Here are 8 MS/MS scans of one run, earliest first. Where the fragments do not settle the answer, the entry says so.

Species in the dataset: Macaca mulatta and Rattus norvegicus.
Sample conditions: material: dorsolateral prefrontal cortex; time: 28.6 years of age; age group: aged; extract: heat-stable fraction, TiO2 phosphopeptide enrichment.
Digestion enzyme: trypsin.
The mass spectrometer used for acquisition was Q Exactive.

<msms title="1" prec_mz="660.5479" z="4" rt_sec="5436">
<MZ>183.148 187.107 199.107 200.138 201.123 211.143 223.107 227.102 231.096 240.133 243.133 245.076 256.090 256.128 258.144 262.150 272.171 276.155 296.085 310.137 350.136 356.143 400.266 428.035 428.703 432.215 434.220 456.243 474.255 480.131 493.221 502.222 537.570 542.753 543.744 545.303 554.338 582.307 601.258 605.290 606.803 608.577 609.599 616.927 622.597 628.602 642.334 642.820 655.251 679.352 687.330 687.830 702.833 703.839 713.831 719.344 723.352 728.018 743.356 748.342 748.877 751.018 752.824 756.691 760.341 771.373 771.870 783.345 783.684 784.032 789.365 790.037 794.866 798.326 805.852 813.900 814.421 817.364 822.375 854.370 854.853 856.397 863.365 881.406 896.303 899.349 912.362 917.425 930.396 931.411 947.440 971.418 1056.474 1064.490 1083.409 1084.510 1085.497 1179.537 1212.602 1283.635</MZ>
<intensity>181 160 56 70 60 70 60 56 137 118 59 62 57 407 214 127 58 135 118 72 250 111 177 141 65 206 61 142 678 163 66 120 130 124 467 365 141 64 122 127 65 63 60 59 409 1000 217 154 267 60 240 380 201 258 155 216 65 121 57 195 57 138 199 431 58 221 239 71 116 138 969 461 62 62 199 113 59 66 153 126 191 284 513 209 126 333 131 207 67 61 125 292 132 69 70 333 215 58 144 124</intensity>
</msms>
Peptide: SS[+79.9663]VSSRQSDENVAKLDHNMPTEK [40%]; or SSVSSRQS[+79.9663]DENVAKLDHNMPTEK [25%]; or S[+79.9663]SVSSRQSDENVAKLDHNMPTEK [15%]; or SSVSS[+79.9663]RQSDENVAKLDHNMPTEK [10%]
Too few site-determining ions to place the modification firmly.
Ions assigned (best match):
* 256.128 = b3-H3PO4
* 258.144 = y2-H2O
* 276.155 = y2
* 428.703 = y7++
* 456.243 = y4-H2O
* 474.255 = y4
* 542.753 = y9++
* 605.290 = y5
* 606.803 = y10++
* 642.334 = y11++
* 719.344 = y6
* 748.877 = y13++
* 856.397 = y7
* 899.349 = b8
* 971.418 = y8
* 1084.510 = y9
* 1212.602 = y10
* 1283.635 = y11

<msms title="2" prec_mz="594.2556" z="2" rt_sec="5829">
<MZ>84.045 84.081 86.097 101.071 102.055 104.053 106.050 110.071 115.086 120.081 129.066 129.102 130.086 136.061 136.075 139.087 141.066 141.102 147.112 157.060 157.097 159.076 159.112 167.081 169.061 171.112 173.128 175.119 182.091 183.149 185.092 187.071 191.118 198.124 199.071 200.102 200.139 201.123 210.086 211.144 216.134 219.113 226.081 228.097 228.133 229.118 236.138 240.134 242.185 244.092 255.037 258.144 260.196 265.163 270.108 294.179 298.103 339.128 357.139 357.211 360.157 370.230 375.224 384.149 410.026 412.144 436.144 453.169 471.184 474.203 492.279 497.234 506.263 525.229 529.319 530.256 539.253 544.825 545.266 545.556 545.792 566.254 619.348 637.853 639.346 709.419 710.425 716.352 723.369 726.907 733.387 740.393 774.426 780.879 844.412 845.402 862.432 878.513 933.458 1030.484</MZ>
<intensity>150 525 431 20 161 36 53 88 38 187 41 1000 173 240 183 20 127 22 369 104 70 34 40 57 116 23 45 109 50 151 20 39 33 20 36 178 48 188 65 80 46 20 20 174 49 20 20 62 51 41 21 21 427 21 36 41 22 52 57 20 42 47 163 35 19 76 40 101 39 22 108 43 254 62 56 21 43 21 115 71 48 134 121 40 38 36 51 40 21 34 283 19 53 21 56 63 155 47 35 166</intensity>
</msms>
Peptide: SS[+79.9663]AENIMDLK [70%]; or S[+79.9663]SAENIMDLK [25%]
Too few site-determining ions to place the modification firmly.
Ions assigned (best match):
* 84.045 = E-H2O immonium
* 84.081 = K-NH3 immonium
* 86.097 = L/I immonium
* 102.055 = E immonium
* 104.053 = M immonium
* 129.102 = y1-H2O
* 130.086 = y1-NH3
* 147.112 = y1
* 157.060 = b2-H3PO4
* 228.097 = b3-H3PO4
* 242.185 = y2-H2O
* 255.037 = b2
* 260.196 = y2
* 357.139 = b4-H3PO4
* 357.211 = y3-H2O
* 360.157 = internal IMD
* 375.224 = y3
* 471.184 = b5-H3PO4
* 474.203 = internal NIMD
* 506.263 = y4
* 545.266 = precursor-H3PO4++
* 619.348 = y5
* 733.387 = y6
* 844.412 = y7-H2O
* 845.402 = y7-NH3
* 862.432 = y7
* 933.458 = y8

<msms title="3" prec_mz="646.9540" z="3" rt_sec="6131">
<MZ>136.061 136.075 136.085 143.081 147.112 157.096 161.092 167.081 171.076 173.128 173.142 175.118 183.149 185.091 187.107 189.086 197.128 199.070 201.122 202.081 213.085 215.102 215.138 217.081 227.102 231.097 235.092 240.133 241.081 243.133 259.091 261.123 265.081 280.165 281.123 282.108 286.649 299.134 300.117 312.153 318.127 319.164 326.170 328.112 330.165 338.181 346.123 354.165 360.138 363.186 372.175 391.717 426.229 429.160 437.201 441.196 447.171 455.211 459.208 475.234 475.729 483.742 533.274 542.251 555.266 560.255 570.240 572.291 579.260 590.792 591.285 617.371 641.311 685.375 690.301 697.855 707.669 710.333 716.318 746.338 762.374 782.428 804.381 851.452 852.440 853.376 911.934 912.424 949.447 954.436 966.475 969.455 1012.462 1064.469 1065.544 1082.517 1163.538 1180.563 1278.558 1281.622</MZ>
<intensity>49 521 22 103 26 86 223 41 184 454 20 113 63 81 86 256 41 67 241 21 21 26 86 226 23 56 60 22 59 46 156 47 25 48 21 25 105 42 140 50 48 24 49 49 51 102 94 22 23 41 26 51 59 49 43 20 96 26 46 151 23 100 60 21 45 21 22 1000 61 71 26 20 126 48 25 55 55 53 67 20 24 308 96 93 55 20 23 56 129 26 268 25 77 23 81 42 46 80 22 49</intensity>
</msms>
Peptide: TSEELTDVDS[+79.9663]PLPHYR [99%]
Molecular formula: C80H124N21O33P
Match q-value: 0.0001
Ions assigned:
* 136.075 = Y immonium
* 161.092 = a2
* 171.076 = b2-H2O
* 175.118 = y1
* 187.107 = internal DV-CO
* 189.086 = b2
* 197.128 = internal LT-H2O
* 199.070 = internal SE-H2O
* 215.102 = internal DV
* 215.138 = internal LT
* 217.081 = internal SE
* 231.097 = internal EE-CO
* 241.081 = internal EE-H2O
* 243.133 = internal EL
* 259.091 = internal EE
* 286.649 = y4++
* 300.117 = b3-H2O
* 312.153 = internal LTD-H2O
* 318.127 = b3
* 328.112 = internal SEE-H2O
* 330.165 = internal LTD
* 338.181 = y2
* 346.123 = internal SEE
* 354.165 = internal EEL-H2O
* 372.175 = internal EEL
* 391.717 = y6++
* 426.229 = y7-H3PO4++
* 429.160 = b4-H2O
* 447.171 = b4
* 459.208 = internal SEEL
* 475.234 = y3
* 483.742 = y8-H3PO4++
* 533.274 = y9-H3PO4++
* 555.266 = y4-NH3
* 560.255 = b5
* 572.291 = y4
* 590.792 = y10-H3PO4++
* 641.311 = y11-H3PO4++
* 685.375 = y5
* 690.301 = y11++
* 697.855 = y12-H3PO4++
* 762.374 = y13-H3PO4++
* 782.428 = y6
* 851.452 = y7-H3PO4
* 966.475 = y8-H3PO4
* 1065.544 = y9-H3PO4
* 1180.563 = y10-H3PO4
* 1278.558 = y10
* 1281.622 = y11-H3PO4

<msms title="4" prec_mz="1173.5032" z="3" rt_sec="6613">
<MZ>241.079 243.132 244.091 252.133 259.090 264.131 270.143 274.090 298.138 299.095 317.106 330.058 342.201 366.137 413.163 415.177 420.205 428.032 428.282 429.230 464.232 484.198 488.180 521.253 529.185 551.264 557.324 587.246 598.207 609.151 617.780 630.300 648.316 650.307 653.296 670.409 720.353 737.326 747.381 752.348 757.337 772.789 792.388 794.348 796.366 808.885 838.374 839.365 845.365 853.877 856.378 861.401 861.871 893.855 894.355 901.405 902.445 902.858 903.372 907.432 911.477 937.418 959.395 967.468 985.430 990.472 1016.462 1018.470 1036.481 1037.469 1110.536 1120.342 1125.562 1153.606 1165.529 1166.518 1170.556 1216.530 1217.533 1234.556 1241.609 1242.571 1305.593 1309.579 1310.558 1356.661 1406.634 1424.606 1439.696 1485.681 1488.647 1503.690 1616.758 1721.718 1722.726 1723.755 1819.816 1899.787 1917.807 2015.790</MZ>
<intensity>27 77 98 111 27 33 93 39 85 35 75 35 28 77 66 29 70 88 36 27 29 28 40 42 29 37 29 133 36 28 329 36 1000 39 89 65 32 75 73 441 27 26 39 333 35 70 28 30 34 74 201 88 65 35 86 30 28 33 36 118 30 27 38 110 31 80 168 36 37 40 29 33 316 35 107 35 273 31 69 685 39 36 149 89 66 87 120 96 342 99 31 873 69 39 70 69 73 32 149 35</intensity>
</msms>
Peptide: GGDSPDSS[+79.9663]PEEQKS[+79.9663]VIEIPTAPM[+15.9949]ENVPSTESK [35%]; or GGDSPDS[+79.9663]S[+79.9663]PEEQKSVIEIPTAPM[+15.9949]ENVPSTESK [35%]; or GGDSPDS[+79.9663]SPEEQKS[+79.9663]VIEIPTAPM[+15.9949]ENVPSTESK [10%]; or GGDS[+79.9663]PDSS[+79.9663]PEEQKSVIEIPTAPM[+15.9949]ENVPSTESK [5%]; or something else [15%]
Too few site-determining ions to place the modification firmly.
Ions assigned (best match):
* 241.079 = internal EE-H2O
* 243.132 = internal IE
* 244.091 = internal EN
* 252.133 = internal PTA-H2O
* 259.090 = internal EE
* 270.143 = internal PTA
* 299.095 = b4-H2O
* 317.106 = b4
* 342.201 = internal VIE
* 415.177 = internal PSTE
* 464.232 = y4
* 484.198 = internal PEEQ
* 488.180 = internal PM[+15.9949]EN
* 529.185 = b6
* 551.264 = y5
* 587.246 = internal PM[+15.9949]ENV
* 598.207 = b7-H2O
* 617.780 = y11++
* 630.300 = y6-H2O
* 648.316 = y6
* 653.296 = y12++
* 720.353 = y14-CH4SO++
* 747.381 = y7
* 752.348 = y14++
* 808.885 = y15++
* 902.858 = b17-H3PO4++
* 959.395 = b18-H3PO4++
* 990.472 = y9
* 1120.342 = b11-H2O
* 1170.556 = y11-CH4SO
* 1216.530 = y11-H2O
* 1217.533 = y11-NH3
* 1234.556 = y11
* 1305.593 = y12
* 1406.634 = y13
* 1439.696 = y14-CH4SO
* 1485.681 = y14-H2O
* 1503.690 = y14
* 1616.758 = y15
* 1722.726 = y31-NH3++
* 1917.807 = b18-H3PO4
* 2015.790 = b18

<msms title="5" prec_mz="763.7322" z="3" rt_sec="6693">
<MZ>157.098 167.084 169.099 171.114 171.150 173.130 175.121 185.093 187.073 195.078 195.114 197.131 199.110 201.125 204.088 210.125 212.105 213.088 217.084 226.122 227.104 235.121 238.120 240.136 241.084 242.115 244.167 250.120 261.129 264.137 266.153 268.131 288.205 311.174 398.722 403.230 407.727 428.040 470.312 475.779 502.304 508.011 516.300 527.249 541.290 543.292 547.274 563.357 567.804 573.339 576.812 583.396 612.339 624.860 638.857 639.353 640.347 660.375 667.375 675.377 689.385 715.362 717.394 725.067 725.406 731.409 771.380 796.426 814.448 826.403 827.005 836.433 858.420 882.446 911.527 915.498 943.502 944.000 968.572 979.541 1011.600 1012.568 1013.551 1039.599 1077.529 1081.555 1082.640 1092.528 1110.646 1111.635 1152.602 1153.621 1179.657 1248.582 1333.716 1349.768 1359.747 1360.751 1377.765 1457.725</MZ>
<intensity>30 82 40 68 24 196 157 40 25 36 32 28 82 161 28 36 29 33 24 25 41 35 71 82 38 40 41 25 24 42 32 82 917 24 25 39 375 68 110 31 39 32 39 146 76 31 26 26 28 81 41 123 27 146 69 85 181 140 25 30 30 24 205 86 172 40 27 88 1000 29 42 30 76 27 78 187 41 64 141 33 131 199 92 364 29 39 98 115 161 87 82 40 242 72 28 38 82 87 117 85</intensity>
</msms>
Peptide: TVIRLPSGSGAAS[+79.9663]PTPGSAVDIR [90%]
Molecular formula: C94H162N29O35P
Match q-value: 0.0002
Ions assigned:
* 157.098 = internal PS-CO
* 167.084 = internal PS-H2O
* 171.114 = internal AV
* 173.130 = a2
* 175.121 = y1
* 185.093 = internal PS
* 199.110 = internal PT
* 201.125 = b2
* 242.115 = internal PSG
* 288.205 = y2
* 398.722 = y8-H2O++
* 403.230 = y3
* 407.727 = y8++
* 470.312 = b4
* 475.779 = b10-H2O++
* 502.304 = y4
* 527.249 = internal PGSAVD
* 541.290 = y11-H3PO4++
* 573.339 = y5
* 576.812 = y12-H3PO4++
* 583.396 = b5
* 638.857 = b14-H3PO4++
* 639.353 = b14-H3PO4++ isotope
* 660.375 = y6
* 689.385 = b15-H3PO4++
* 717.394 = y7
* 814.448 = y8
* 911.527 = b9
* 915.498 = y9
* 1011.600 = a11
* 1039.599 = b11
* 1082.640 = a12
* 1110.646 = b12
* 1152.602 = y12-H3PO4
* 1179.657 = b13-H3PO4
* 1377.765 = b15-H3PO4
* 1457.725 = b15-H2O

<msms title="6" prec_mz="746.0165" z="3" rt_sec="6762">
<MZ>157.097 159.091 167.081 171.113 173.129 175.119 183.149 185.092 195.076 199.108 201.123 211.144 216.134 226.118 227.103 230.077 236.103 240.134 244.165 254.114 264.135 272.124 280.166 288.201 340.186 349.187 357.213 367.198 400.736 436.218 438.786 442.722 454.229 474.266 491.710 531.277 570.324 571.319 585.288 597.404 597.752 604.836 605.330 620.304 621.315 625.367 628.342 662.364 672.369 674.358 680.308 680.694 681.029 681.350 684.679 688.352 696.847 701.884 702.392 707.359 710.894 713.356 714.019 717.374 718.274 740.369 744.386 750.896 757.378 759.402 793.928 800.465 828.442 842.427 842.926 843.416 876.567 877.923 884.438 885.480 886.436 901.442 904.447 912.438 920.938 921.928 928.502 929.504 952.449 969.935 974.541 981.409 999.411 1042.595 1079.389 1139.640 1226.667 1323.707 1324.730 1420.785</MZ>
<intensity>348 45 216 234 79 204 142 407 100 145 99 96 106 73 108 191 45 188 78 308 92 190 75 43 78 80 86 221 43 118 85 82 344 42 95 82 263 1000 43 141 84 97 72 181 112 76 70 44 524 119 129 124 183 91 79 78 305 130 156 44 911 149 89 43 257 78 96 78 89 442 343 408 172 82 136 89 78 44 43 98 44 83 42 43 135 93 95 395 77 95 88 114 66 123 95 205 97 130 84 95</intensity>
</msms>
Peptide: SPSLS[+79.9663]PS[+79.9663]PPSPIEKTPLGER [65%]; or S[+79.9663]PSLSPS[+79.9663]PPSPIEKTPLGER [10%]; or SPS[+79.9663]LSPS[+79.9663]PPSPIEKTPLGER [10%]; or SPS[+79.9663]LSPS[+79.9663]PPSPLEKTPLGER [10%]
Ions assigned (best match):
* 157.097 = a2
* 167.081 = b2-H2O
* 171.113 = internal LG
* 173.129 = internal SL-CO
* 175.119 = y1
* 183.149 = internal PI-CO
* 185.092 = b2
* 199.108 = internal TP
* 201.123 = internal SL
* 211.144 = internal PI
* 254.114 = b3-H2O
* 272.124 = b3
* 340.186 = internal PIE
* 367.198 = b4-H2O
* 400.736 = y7++
* 454.229 = b5-H3PO4
* 474.266 = y4
* 570.324 = y10++
* 571.319 = y5
* 604.836 = y11-H2O++
* 605.330 = y11-NH3++
* 662.364 = y12++
* 672.369 = y6
* 701.884 = y13-H2O++
* 702.392 = y13-H2O++ isotope
* 710.894 = y13++
* 713.356 = precursor-H3PO4+++
* 718.274 = b7-H3PO4
* 793.928 = y15-H3PO4++
* 800.465 = y7
* 842.926 = y15++
* 929.504 = y8
* 999.411 = b10-H3PO4
* 1042.595 = y9
* 1079.389 = b10-H2O
* 1139.640 = y10
* 1226.667 = y11
* 1420.785 = y13

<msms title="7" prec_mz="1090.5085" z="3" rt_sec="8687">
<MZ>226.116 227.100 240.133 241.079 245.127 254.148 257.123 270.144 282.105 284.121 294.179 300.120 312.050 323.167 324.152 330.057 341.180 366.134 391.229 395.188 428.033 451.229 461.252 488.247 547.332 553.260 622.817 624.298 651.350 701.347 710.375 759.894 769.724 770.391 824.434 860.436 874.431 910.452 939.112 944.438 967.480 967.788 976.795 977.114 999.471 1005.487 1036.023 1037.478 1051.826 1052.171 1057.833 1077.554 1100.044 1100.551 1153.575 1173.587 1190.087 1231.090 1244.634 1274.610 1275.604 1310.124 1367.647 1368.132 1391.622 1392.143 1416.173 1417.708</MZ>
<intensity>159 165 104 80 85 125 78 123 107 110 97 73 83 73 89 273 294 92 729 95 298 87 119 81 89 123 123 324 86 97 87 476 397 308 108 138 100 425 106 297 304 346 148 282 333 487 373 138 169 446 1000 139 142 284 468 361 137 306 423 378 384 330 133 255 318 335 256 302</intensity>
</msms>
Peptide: ASLS[+79.9663]PDASDFEHITAETPSRPLSSTSNPFK [60%]; or AS[+79.9663]LSPDASDFEHITAETPSRPLSSTSNPFK [25%]
Too few site-determining ions to place the modification firmly.
Ions assigned (best match):
* 254.148 = b3-H2O
* 284.121 = internal PDA
* 294.179 = y2
* 341.180 = b4-H3PO4
* 391.229 = y3
* 488.247 = y4-NH3
* 553.260 = b6-H3PO4
* 624.298 = b7-H3PO4
* 759.894 = y14++
* 824.434 = y15++
* 910.452 = y17++
* 1057.833 = precursor-H3PO4+++
* 1077.554 = y10
* 1100.044 = y20++
* 1100.551 = y20++ isotope
* 1173.587 = y21++
* 1231.090 = y22++
* 1274.610 = y23++
* 1310.124 = y24++
* 1367.647 = y25++
* 1416.173 = y26++
* 1417.708 = y13

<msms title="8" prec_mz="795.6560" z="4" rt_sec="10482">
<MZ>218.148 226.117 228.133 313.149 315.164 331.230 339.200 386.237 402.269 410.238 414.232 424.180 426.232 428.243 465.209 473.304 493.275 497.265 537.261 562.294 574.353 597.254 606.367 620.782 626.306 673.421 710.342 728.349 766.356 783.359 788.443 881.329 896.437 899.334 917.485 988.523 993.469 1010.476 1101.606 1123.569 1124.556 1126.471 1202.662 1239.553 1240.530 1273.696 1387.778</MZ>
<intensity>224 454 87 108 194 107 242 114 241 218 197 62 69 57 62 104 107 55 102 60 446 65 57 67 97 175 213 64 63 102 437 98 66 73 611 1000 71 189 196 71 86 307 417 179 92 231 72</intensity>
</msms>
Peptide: LSNVSSS[+79.9663]GSINLLESPQLATLAEDVTAALAK [35%]; or LSNVSS[+79.9663]SGSINLLESPQLATLAEDVTAALAK [30%]; or LSNVSSSGS[+79.9663]INLLESPQLATLAEDVTAALAK [20%]; or LSNVS[+79.9663]SSGSINLLESPQLATLAEDVTAALAK [15%]
Too few site-determining ions to place the modification firmly.
Ions assigned (best match):
* 218.148 = y2
* 226.117 = internal PQ
* 228.133 = internal IN
* 313.149 = internal SPQ
* 315.164 = b3
* 331.230 = y3
* 339.200 = internal PQL
* 386.237 = a4
* 402.269 = y4
* 410.238 = internal PQLA
* 414.232 = b4
* 426.232 = internal SPQL
* 473.304 = y5
* 574.353 = y6
* 673.421 = y7
* 788.443 = y8
* 881.329 = b9-H2O
* 899.334 = b9
* 917.485 = y9
* 988.523 = y10
* 1101.606 = y11
* 1126.471 = b11
* 1202.662 = y12
* 1239.553 = b12
* 1273.696 = y13